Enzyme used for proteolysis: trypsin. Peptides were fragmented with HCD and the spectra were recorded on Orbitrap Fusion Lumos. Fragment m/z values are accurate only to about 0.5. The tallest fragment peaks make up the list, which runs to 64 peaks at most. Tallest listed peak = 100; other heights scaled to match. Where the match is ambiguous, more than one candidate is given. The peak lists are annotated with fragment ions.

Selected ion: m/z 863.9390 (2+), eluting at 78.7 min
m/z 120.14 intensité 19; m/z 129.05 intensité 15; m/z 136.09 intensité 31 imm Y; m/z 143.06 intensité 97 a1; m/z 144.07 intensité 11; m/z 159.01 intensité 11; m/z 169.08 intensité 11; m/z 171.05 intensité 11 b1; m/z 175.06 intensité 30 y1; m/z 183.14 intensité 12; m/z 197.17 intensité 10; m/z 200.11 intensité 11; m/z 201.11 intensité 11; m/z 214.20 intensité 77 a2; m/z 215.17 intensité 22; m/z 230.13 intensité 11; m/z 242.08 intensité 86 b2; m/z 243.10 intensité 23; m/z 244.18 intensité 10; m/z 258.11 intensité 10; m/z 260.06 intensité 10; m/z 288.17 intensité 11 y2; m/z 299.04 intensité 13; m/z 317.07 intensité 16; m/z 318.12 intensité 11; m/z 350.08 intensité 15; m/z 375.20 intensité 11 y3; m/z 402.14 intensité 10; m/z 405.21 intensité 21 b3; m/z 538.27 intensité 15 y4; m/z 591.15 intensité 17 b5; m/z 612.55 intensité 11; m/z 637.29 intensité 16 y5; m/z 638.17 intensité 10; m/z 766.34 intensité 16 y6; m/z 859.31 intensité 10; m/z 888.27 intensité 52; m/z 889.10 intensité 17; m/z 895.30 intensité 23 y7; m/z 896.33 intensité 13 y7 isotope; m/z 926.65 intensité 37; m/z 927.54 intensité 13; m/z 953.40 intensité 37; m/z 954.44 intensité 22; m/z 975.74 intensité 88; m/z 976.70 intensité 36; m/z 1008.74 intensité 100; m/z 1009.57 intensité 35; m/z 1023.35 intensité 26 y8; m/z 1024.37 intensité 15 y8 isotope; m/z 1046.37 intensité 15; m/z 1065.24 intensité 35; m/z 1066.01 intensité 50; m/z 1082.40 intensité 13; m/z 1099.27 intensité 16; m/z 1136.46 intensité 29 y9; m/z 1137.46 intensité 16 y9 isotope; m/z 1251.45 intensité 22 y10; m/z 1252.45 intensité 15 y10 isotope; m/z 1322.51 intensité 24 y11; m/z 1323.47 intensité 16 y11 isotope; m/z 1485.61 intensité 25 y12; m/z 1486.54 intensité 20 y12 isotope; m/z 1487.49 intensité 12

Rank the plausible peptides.
(cam)-IAYADLQEEVYSLR, 85%

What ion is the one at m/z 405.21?
That's b3 at m/z 405.21, in other words the first 3 residues (IAY), charge 1+.